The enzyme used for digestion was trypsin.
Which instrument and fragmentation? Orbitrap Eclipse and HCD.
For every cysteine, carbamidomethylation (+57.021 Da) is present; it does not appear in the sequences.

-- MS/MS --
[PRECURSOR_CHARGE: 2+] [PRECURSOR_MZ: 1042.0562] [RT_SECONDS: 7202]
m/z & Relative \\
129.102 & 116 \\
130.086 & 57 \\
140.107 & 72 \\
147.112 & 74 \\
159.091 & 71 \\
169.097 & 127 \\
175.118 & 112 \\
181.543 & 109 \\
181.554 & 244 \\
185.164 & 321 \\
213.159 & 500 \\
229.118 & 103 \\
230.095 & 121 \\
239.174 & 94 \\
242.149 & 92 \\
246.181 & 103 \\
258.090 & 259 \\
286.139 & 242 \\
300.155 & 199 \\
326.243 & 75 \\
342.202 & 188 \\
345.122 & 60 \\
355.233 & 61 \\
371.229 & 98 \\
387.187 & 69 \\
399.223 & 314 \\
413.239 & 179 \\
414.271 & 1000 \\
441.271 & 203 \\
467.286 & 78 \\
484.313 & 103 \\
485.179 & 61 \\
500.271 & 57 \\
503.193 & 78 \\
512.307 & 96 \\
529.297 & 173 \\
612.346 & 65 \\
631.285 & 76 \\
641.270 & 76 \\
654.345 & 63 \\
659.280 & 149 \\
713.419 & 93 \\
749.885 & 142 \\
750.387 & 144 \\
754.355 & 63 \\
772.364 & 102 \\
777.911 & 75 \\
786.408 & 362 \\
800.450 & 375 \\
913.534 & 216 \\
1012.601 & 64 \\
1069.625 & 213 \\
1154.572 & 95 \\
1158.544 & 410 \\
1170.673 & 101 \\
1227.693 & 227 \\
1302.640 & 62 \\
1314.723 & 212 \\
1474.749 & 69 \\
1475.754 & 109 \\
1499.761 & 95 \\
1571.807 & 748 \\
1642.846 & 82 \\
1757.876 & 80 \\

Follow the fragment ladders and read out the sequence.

Since the precursor at m/z 1042.0562 has charge 2+, its neutral mass is 2082.098 Da.

Series: y; read from: C-terminus; start: water plus a proton (19.018):
y1 147.112: +128.094 = K
y2 246.181: +99.069 = V
y4 414.271: +168.090 = a gap that fits A + P (order open)
y5 529.297: +115.026 = D
y ion 713.419: +184.122 = a gap that fits A + L/I (order open)
y ion 800.450: +87.031 = S
y ion 913.534: +113.084 = L/I
y ion 1012.601: +99.067 = V
y ion 1069.625: +57.024 = G
y ion 1170.673: +101.048 = T
y ion 1227.693: +57.020 = G
y ion 1314.723: +87.030 = S
y ion 1474.749: +160.026 = C(+57.02)
y ion 1571.807: +97.058 = P
y ion 1642.846: +71.039 = A
y ion 1757.876: +115.030 = D
Whole peptide (MH+) minus the last y ion: 325.23 = a gap, not read here

b ladder from the N-terminus, baseline proton = 1.007:
b2 213.159: +212.152 = a gap that fits L/I + V (order open)
b3 326.243: +113.084 = L/I
b4 441.271: +115.028 = D
b5 512.307: +71.036 = A

Combined: [212.152]LDAPCSGTGVLS[184.122]D[168.090]VK. These steps give only the mass of each gap. Mass does not tell L from I, so L stands for either.

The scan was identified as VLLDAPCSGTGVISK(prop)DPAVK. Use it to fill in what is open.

VL weighs 212.152, for the gap of 212.152.
K(prop) weighs 184.121, for the gap of 184.122.
PA weighs 168.090, for the gap of 168.090.
Whole peptide: calculated 2082.103 Da, measured 2082.098.

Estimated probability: 90%
Peak labels: y1-18 = 129.102, y1-17 = 130.086, y1 = 147.112, int. AP = 169.097, a2 = 185.164, b2 = 213.159, int. LD = 229.118, int. PC-28 = 230.095, y2 = 246.181, int. PC = 258.090, int. K(prop)D = 300.155, b3 = 326.243, int. LLD = 342.202, int. PCS = 345.122, int. TGVI = 371.229, int. SK(prop)D = 387.187, int. LLDA = 413.239, y4 = 414.271, b4 = 441.271, a5 = 484.313, int. ISK(prop)D = 500.271, int. PCSGT = 503.193, b5 = 512.307, y5 = 529.297, y6 = 713.419, b15(2+) = 777.911, y15(2+) = 786.408, y7 = 800.450, y8 = 913.534, y9 = 1012.601, y10 = 1069.625, y11 = 1170.673, y12 = 1227.693, y13 = 1314.723, y14 = 1474.749, y14 M+1 = 1475.754, y15 = 1571.807, y16 = 1642.846, y17 = 1757.876